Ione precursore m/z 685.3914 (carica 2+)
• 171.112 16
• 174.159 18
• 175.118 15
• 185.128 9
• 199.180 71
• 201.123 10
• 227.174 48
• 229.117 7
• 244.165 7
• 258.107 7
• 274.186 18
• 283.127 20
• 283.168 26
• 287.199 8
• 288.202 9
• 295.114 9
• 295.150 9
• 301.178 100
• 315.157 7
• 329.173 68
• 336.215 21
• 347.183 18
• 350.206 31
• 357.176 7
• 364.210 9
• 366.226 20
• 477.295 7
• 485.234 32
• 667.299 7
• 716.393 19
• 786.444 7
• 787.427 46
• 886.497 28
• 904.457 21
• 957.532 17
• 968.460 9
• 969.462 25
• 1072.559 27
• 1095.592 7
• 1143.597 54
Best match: IIADAVAEGLIER (confident, 99%)
PTMs: none; Formula: C60H104N16O20; Theoretical neutral mass: 1368.7613 Da; Mass error: +5.1 ppm; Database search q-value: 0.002; Observed mass: 1368.768 Da; Stretches of unproven order: E8-E12
Marked peaks: 199.180 [a2], 1143.597 [y11], 227.174 [b2], 787.427 [y7], 886.497 [y8], 1072.559 [y10], 716.393 [y6], 957.532 [y9], 175.118 [y1], 258.107 [int(ADA)], 357.176 [int(ADAV)]

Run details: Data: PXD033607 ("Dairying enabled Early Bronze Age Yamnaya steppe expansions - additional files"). Recorded for this sample: organism: Homo sapiens; material: dental calculus. Digestion was done with trypsin. The fragmentation method was HCD, and the measurements were made on Q Exactive HF.